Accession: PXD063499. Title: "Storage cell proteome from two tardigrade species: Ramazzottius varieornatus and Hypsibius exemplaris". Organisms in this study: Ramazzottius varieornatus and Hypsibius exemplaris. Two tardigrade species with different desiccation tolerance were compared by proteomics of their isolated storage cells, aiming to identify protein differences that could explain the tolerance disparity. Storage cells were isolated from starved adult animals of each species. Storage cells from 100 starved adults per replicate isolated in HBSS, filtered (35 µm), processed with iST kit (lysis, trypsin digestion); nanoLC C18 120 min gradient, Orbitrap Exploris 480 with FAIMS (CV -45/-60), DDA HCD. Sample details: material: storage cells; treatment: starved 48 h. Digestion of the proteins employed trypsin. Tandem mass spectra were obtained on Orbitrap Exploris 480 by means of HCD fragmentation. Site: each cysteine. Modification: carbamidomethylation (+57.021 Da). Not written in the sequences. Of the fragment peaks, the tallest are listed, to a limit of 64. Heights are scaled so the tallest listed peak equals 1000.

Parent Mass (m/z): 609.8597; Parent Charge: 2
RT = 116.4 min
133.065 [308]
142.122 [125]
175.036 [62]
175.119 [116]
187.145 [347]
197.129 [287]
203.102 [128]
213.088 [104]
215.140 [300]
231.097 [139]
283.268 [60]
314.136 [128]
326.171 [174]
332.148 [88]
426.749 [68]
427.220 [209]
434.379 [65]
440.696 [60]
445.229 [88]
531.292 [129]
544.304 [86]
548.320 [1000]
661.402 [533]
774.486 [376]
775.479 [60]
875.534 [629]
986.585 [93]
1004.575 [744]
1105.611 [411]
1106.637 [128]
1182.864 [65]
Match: ITETLLPLYR
ID confidence: 99%
PTMs: none; Monoisotopic mass: 1217.7020 Da; Matched intensity: 78%; Bonds covered: 6 of 9; Protein match: Vitellogenin (RvY_01073-1, A0A1D1UL42); Protein's organism: Ramazzottius varieornatus; Peptide ends: one end was not made by the enzyme
Annotated peaks: y4 548.320; y8 1004.575; y7 875.534; y5 661.402; y6 774.486; a2 187.145; b2 215.140; b2-H2O 197.129; b4-H2O 427.220; b3-H2O 326.171; internal-TE 231.097; y4-NH3 531.292; internal-TE-CO 203.102; internal-TET-H2O 314.136; y1 175.119; internal-TE-H2O 213.088; b4 445.229; internal-TET 332.148